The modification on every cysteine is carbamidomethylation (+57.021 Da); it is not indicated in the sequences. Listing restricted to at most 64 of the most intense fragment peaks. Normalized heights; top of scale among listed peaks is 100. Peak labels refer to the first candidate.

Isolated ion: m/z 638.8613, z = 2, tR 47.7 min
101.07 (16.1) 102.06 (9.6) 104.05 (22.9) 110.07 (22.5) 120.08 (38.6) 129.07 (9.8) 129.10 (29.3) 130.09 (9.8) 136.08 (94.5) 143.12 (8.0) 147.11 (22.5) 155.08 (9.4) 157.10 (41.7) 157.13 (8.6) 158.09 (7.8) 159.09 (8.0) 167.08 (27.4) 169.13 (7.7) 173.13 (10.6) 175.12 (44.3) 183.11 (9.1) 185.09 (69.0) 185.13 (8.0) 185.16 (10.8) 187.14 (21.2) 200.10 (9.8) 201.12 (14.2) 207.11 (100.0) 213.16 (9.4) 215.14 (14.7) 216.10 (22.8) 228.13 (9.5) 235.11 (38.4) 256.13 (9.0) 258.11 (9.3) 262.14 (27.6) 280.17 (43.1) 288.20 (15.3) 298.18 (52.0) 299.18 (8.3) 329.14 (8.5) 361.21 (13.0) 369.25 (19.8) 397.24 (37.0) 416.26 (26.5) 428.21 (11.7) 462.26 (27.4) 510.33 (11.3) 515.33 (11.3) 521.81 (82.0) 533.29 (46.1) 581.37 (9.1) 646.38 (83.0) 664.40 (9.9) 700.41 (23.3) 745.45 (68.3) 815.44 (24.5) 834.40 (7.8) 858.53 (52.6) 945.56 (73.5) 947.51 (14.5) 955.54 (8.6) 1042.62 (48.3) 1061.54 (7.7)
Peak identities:
| m/z | ion |
|---|---|
| 129.10 | y1-H2O |
| 130.09 | y1-NH3 |
| 136.08 | imm. Y |
| 147.11 | y1 |
| 157.10 | int PS-CO |
| 157.13 | int IA-CO |
| 167.08 | int PS-H2O |
| 173.13 | int SL-CO |
| 183.11 | int SL-H2O |
| 185.09 | int PS |
| 185.13 | int IA |
| 185.16 | int LV-CO |
| 201.12 | int SL |
| 207.11 | a2 |
| 213.16 | int LV |
| 235.11 | b2 |
| 256.13 | int APS |
| 262.14 | y2 |
| 280.17 | int PSL-H2O |
| 298.18 | int PSL |
| 361.21 | y3 |
| 397.24 | int PSLV |
| 462.26 | y4 |
| 510.33 | int PSLVI |
| 521.81 | y10++ |
| 533.29 | y5 |
| 581.37 | int PSLVIA |
| 646.38 | y6 |
| 745.45 | y7 |
| 858.53 | y8 |
| 945.56 | y9 |
| 1042.62 | y10 |
Proposed peptides:
- YAPSLVIATVDK, high, 99%
PTMs: none
Elemental formula: C59H97N13O18
Calculated monoisotopic mass: 1275.7075 Da
Mass error: +0.5 ppm
Share of listed intensity explained: 71%
Cleavages seen: 10 of 11
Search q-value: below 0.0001
Precursor neutral mass: 1275.708 Da

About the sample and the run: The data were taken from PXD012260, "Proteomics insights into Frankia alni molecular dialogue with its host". The origin of the sample is Frankia alni ACN14a. Recorded for this sample: strain: ACN14a. The protease here was trypsin. The experiment used Q Exactive as its mass spectrometer.